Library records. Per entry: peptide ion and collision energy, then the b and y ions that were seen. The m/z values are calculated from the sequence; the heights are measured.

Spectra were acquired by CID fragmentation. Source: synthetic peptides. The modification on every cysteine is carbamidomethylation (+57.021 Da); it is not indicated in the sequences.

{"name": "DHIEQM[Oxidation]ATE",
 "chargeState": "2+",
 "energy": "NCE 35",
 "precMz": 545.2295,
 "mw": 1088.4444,
 "peak_list": {"249.108": [200, "y2"], "253.093": [36, "b2"], "320.145": [54, "y3"], "366.177": [36, "b3"], "421.179": [54, "b7²⁺"], "467.181": [73, "y4"], "471.703": [999, "b8²⁺"], "487.716": [36, "y8²⁺"], "495.220": [91, "b4"], "595.239": [73, "y5"], "623.278": [91, "b5"], "770.314": [145, "b6"], "841.351": [436, "b7"], "942.399": [545, "b8"]}}

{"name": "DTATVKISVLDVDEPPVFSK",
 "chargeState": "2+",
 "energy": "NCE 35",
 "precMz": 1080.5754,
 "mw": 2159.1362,
 "peak_list": {"381.213": [130, "y3"], "389.167": [20, "b4"], "480.282": [60, "y4"], "488.235": [70, "b5"], "514.803": [20, "b10²⁺"], "566.780": [10, "y10²⁺"], "572.316": [10, "b11²⁺"], "577.334": [70, "y5"], "616.330": [60, "b6"], "621.851": [20, "b12²⁺"], "672.856": [30, "y12²⁺"], "674.387": [999, "y6"], "679.364": [10, "b13²⁺"], "729.414": [350, "b7"], "743.885": [30, "b14²⁺"], "772.914": [20, "y14²⁺"], "792.412": [80, "b15²⁺"], "803.430": [460, "y7"], "816.446": [110, "b8"], "836.961": [60, "y15²⁺"], "886.496": [90, "y16²⁺"], "890.472": [40, "b17²⁺"], "915.515": [180, "b9"], "918.457": [290, "y8"], "937.019": [90, "y17²⁺"], "964.007": [60, "b18²⁺"], "1007.523": [40, "b19²⁺"], "1017.525": [440, "y9"], "1023.062": [460, "y19²⁺"], "1028.599": [180, "b10"], "1132.552": [569, "y10"], "1143.626": [290, "b11"], "1242.694": [200, "b12"], "1245.636": [589, "y11"], "1344.705": [250, "y12"], "1357.721": [480, "b13"], "1431.737": [779, "y13"], "1486.764": [709, "b14"], "1544.821": [529, "y14"], "1583.816": [40, "b15"], "1672.916": [200, "y15"], "1680.869": [30, "b16"], "1771.984": [30, "y16"], "1779.938": [140, "b17"], "1927.006": [30, "b18"]}}

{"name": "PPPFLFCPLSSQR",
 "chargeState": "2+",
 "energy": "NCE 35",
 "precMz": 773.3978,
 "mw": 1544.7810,
 "peak_list": {"390.210": [10, "y3"], "439.234": [20, "b4"], "477.242": [40, "y4"], "552.318": [40, "b5"], "676.345": [220, "y11²⁺"], "687.378": [130, "y6"], "699.386": [30, "b6"], "724.871": [999, "y12²⁺"], "847.409": [140, "y7"], "859.417": [30, "b7"], "994.477": [180, "y8"], "1107.562": [90, "y9"], "1254.630": [20, "y10"], "1351.683": [190, "y11"], "1448.735": [10, "y12"]}}

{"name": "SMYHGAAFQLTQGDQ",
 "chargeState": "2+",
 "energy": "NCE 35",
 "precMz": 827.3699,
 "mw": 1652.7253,
 "peak_list": {"262.103": [30, "y2"], "319.125": [110, "y3"], "382.143": [10, "b3"], "447.183": [250, "y4"], "519.202": [50, "b4"], "548.231": [529, "y5"], "553.758": [30, "b10²⁺"], "576.224": [20, "b5"], "604.282": [20, "b11²⁺"], "636.802": [10, "y12²⁺"], "647.261": [190, "b6"], "661.315": [330, "y6"], "668.311": [70, "b12²⁺"], "696.822": [80, "b13²⁺"], "718.298": [490, "b7"], "754.335": [719, "b14²⁺"], "783.854": [80, "y14²⁺"], "789.374": [390, "y7"], "865.366": [609, "b8"], "936.442": [270, "y8"], "993.425": [629, "b9"], "1007.479": [120, "y9"], "1078.516": [40, "y10"], "1106.509": [999, "b10"], "1135.538": [50, "y11"], "1207.556": [440, "b11"], "1272.597": [40, "y12"], "1335.615": [500, "b12"], "1392.636": [110, "b13"], "1435.660": [10, "y13"], "1507.663": [220, "b14"]}}

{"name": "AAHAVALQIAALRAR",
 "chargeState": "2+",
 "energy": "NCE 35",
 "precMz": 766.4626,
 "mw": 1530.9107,
 "peak_list": {"246.156": [125, "y2"], "280.140": [562, "b3"], "351.178": [937, "b4"], "402.257": [125, "y3"], "450.246": [812, "b5"], "473.777": [62, "b10²⁺"], "509.296": [125, "b11²⁺"], "515.341": [125, "y4"], "521.283": [812, "b6"], "541.843": [125, "y10²⁺"], "565.838": [125, "b12²⁺"], "586.378": [250, "y5"], "591.378": [187, "y11²⁺"], "626.896": [437, "y12²⁺"], "634.367": [687, "b7"], "643.888": [250, "b13²⁺"], "657.415": [375, "y6"], "679.407": [250, "b14²⁺"], "695.425": [999, "y13²⁺"], "730.944": [375, "y14²⁺"], "875.510": [562, "b9"], "898.558": [437, "y8"], "946.547": [312, "b10"], "1011.642": [437, "y9"], "1017.584": [312, "b11"], "1082.679": [624, "y10"], "1130.668": [187, "b12"], "1181.748": [312, "y11"], "1252.785": [187, "y12"], "1286.769": [312, "b13"], "1357.806": [687, "b14"]}}

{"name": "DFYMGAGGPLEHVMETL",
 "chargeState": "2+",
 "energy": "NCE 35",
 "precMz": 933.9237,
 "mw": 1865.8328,
 "peak_list": {"362.192": [20, "y3"], "426.166": [90, "b3"], "486.247": [20, "y8²⁺"], "493.233": [30, "y4"], "534.773": [20, "y9²⁺"], "557.206": [30, "b4"], "563.284": [20, "y10²⁺"], "592.301": [60, "y5"], "614.228": [70, "b5"], "627.313": [40, "y12²⁺"], "638.277": [30, "b12²⁺"], "655.824": [110, "y13²⁺"], "685.265": [120, "b6"], "687.811": [50, "b13²⁺"], "721.344": [80, "y14²⁺"], "729.360": [90, "y6"], "742.286": [140, "b7"], "753.331": [100, "b14²⁺"], "799.308": [539, "b8"], "802.876": [709, "y15²⁺"], "817.853": [430, "b15²⁺"], "858.403": [210, "y7"], "868.376": [999, "b16²⁺"], "876.410": [200, "y16²⁺"], "896.361": [140, "b9"], "971.487": [30, "y8"], "1009.445": [50, "b10"], "1068.539": [130, "y9"], "1125.561": [170, "y10"], "1138.487": [110, "b11"], "1182.582": [240, "y11"], "1253.620": [40, "y12"], "1275.546": [30, "b12"], "1310.641": [180, "y13"], "1374.615": [80, "b13"], "1441.681": [50, "y14"], "1505.655": [100, "b14"], "1634.698": [80, "b15"]}}

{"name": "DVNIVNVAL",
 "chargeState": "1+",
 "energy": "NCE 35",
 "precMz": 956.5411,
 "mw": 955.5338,
 "peak_list": {"329.146": [10, "b3"], "442.230": [30, "b4"], "515.319": [10, "y5"], "541.298": [70, "b5"], "655.341": [50, "b6"], "742.446": [20, "y7"], "754.409": [999, "b7"], "825.446": [450, "b8"]}}

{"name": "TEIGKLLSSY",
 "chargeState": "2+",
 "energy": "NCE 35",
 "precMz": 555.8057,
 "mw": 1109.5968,
 "peak_list": {"182.081": [120, "y1"], "231.098": [529, "b2"], "269.113": [130, "y2"], "344.182": [130, "b3"], "356.145": [250, "y3"], "401.203": [30, "b4"], "440.761": [90, "y8²⁺"], "465.269": [140, "b9²⁺"], "469.229": [50, "y4"], "505.282": [20, "y9²⁺"], "529.298": [60, "b5"], "582.313": [60, "y5"], "642.382": [60, "b6"], "710.408": [30, "y6"], "755.466": [400, "b7"], "767.430": [460, "y7"], "842.498": [140, "b8"], "880.514": [999, "y8"], "929.530": [130, "b9"]}}

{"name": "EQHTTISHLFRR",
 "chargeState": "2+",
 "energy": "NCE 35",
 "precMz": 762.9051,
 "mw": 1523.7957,
 "peak_list": {"395.167": [62, "b3"], "478.288": [94, "y3"], "565.825": [62, "y9²⁺"], "634.355": [156, "y10²⁺"], "675.849": [125, "b11²⁺"], "698.384": [999, "y11²⁺"], "710.347": [62, "b6"], "728.431": [94, "y5"], "815.464": [62, "y6"], "1029.595": [62, "y8"], "1047.522": [31, "b9"], "1130.643": [31, "y9"], "1194.590": [31, "b10"], "1350.691": [281, "b11"]}}